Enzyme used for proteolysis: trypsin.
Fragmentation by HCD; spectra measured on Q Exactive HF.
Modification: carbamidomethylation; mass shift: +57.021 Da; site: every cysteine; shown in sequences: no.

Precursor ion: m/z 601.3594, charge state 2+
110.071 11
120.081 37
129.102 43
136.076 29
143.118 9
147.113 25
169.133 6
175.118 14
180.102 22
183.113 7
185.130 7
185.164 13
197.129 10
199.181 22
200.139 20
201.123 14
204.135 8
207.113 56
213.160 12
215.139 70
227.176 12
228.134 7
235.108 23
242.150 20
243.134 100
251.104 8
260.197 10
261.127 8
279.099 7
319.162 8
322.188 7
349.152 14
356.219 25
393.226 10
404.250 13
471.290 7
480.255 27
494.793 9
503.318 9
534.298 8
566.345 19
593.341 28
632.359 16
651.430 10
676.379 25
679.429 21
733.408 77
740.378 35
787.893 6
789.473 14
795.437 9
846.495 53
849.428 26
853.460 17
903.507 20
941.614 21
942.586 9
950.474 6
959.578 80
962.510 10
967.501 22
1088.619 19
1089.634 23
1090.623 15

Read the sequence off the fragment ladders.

In neutral form, the 2+ precursor at m/z 601.3594 has a mass of 1200.704 Da.

y series, C-terminal end first, starting from the mass of water plus a proton (19.018):
y1 147.113: +128.095 = K
y2 260.197: +113.084 = L/I
y4 404.250: +144.053 = a mass that would fit G + S
y5 503.318: +99.068 = V
y6 632.359: +129.041 = E
y7 733.408: +101.049 = T
y8 846.495: +113.087 = L/I
y9 959.578: +113.083 = L/I
y10 1088.619: +129.041 = E
Subtract the last y ion from the whole peptide (MH+): 113.09 = L/I

b ladder, starting at 1.007 for a proton, read from the N-terminus:
b2 243.134: +242.127 = a mass that would fit E + L/I, or K + N
b3 356.219: +113.085 = L/I

The steps fix LELLTEV[144.053]LK, where a mass stands for residues that they leave open. Mass does not tell L from I, so L stands for either.

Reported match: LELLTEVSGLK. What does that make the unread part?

144.053: SG, 144.053 by calculation
Its calculated mass is 1200.697 Da, and the precursor gives 1200.704.

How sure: good
Explained peaks: 147.11 is y1, 260.20 is y2, 404.25 is y4, 503.32 is y5, 632.36 is y6, 733.41 is y7, 846.50 is y8, 959.58 is y9, 1088.62 is y10, 243.13 is b2, 356.22 is b3, 129.10 is y1-H2O, 471.29 is y9-H2O²⁺, 215.14 is a2
Looks chimeric with: SFNLM[+15.9949]LSAFR, charge 2, m/z 601.31; its peaks: 175.12 is y1, 235.11 is b2, 322.19 is y2, 349.15 is b3, 393.23 is y3, 480.26 is y4, 593.34 is y5, 740.38 is y6, 853.46 is y7, 967.50 is y8